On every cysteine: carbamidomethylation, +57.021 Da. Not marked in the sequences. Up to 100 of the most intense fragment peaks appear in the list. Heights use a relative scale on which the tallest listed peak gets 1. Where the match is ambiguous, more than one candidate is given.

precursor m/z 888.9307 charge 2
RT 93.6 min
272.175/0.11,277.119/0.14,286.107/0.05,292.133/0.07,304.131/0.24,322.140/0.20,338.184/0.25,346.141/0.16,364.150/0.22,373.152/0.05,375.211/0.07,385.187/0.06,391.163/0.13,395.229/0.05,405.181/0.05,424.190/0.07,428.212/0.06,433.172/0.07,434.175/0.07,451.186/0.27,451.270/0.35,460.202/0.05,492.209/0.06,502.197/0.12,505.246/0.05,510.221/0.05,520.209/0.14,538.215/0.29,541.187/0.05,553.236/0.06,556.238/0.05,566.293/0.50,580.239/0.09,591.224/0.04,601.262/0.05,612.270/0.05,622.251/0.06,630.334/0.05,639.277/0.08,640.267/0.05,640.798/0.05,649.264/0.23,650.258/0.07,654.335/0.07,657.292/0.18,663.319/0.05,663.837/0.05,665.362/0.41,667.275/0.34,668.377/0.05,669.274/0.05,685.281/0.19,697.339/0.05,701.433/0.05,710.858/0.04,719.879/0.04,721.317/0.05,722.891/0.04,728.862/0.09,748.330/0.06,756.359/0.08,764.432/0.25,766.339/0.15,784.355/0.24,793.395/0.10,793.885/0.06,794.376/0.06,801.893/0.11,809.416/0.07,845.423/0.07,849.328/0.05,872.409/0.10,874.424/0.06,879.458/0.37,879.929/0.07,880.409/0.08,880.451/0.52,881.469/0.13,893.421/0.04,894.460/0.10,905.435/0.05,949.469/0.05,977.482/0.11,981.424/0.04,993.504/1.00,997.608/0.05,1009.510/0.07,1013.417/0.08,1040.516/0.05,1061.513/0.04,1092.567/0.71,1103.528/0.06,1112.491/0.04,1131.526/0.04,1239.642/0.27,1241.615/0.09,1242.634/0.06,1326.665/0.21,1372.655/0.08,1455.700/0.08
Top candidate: SSFESFVNDVVDLYR (99%)
Elemental formula: C80H117N19O27; Monoisotopic mass: 1775.8366 Da; Mass error: +5.7 ppm; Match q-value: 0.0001; Observed mass: 1775.847 Da
Identified fragments: 277.119 FE internal | 304.131 b3-H2O | 322.140 b3 | 338.184 y2 | 346.141 SFE-H2O internal | 364.150 SFE internal | 428.212 VNDV internal | 433.172 b4-H2O | 451.186 b4 | 451.270 y3 | 510.221 a5 | 520.209 b5-H2O | 538.215 b5 | 566.293 y4 | 657.292 a6 | 663.837 y11++ | 665.362 y5 | 667.275 b6-H2O | 685.281 b6 | 756.359 a7 | 764.432 y6 | 766.339 b7-H2O | 784.355 b7 | 801.893 y13++ | 845.423 y14++ | 879.458 y7 | 879.929 p-H2O++ | 880.409 p-NH3++ | 993.504 y8 | 1013.417 b9 | 1092.567 y9 | 1112.491 b10 | 1239.642 y10 | 1326.665 y11 | 1455.700 y12

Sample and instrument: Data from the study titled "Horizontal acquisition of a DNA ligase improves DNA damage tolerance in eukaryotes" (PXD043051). Taxonomy: Adineta vaga. Conditions of this sample: material: whole animal soluble protein extract. The digestion used trypsin. Data were collected on timsTOF Pro.